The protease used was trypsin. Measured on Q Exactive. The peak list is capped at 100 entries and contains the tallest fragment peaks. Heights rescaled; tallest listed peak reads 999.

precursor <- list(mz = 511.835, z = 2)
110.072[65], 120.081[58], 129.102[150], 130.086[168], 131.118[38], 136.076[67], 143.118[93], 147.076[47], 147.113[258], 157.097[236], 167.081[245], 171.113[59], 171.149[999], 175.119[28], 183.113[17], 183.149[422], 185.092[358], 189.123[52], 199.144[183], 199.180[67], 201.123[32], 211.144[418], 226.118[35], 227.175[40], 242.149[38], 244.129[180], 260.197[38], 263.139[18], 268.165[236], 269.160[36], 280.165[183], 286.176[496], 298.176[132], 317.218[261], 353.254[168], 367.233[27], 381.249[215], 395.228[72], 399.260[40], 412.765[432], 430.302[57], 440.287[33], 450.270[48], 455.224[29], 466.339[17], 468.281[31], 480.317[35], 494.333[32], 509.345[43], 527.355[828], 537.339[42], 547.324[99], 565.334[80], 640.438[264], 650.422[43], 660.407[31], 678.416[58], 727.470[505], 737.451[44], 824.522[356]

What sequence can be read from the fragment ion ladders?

In neutral form, the 2+ precursor at m/z 511.835 has a mass of 1021.655 Da.

y ladder, starting at 19.018 for water plus a proton, read from the C-terminus:
y1 147.113: +128.095 = K
y2 260.197: +113.084 = L/I
y3 317.218: +57.021 = G
y4 430.302: +113.084 = L/I
y5 527.355: +97.053 = P
y6 640.438: +113.083 = L/I
y7 727.470: +87.032 = S
y8 824.522: +97.052 = P
Mass difference, last y ion to MH+: 198.14 = perhaps V + V

Combined: [gap 198.14]PSLPLGLK. These steps give only the mass of each gap. Mass does not tell L from I, so L stands for either.

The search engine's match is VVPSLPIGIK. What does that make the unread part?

198.14: VV, 198.137 by calculation
Its calculated mass is 1021.654 Da, and the precursor gives 1021.655.

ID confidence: 99%
Fragment annotation:
  171.149 a2
  527.355 y5
  727.470 y7
  412.765 y8++
  183.149 internal LP-CO
  211.144 internal LP
  185.092 internal PS
  824.522 y8
  640.438 y6
  317.218 y3
  147.113 y1
  167.081 internal PS-H2O
  157.097 internal PS-CO
  268.165 internal PIG
  381.249 internal LPIG
  280.165 internal PSL-H2O
  199.144 b2
  130.086 y1-NH3
  129.102 y1-H2O
  298.176 internal PSL
  143.118 internal IG-CO
  565.334 internal PSLPIG
  395.228 internal PSLP
  171.113 internal IG
  430.302 y4
  260.197 y2
  201.123 internal SL
  183.113 internal SL-H2O